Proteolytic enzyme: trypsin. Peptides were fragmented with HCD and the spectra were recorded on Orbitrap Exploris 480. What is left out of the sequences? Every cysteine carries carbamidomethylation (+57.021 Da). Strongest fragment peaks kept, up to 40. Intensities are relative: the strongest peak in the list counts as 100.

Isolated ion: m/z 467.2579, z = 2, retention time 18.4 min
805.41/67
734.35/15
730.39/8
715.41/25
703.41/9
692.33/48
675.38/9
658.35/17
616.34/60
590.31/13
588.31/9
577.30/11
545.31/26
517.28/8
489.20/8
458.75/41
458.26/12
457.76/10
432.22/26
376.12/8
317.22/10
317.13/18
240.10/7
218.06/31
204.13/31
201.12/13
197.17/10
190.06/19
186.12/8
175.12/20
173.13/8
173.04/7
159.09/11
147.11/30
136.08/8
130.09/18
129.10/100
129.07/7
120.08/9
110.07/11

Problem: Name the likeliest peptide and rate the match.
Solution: KLDEMLGK (0.99)

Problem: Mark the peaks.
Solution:
y1 +K 147.11
y2 +G 204.13
y3 +L 317.22
y5 +EM 577.30
y6 +D 692.33
y7 +L 805.41
y1-H2O 129.10
y1-NH3 130.09
y2-H2O 186.12
precursor-H2O²⁺ 458.26
precursor-NH3²⁺ 458.75
int. DEM 376.12
int. LDEM 489.20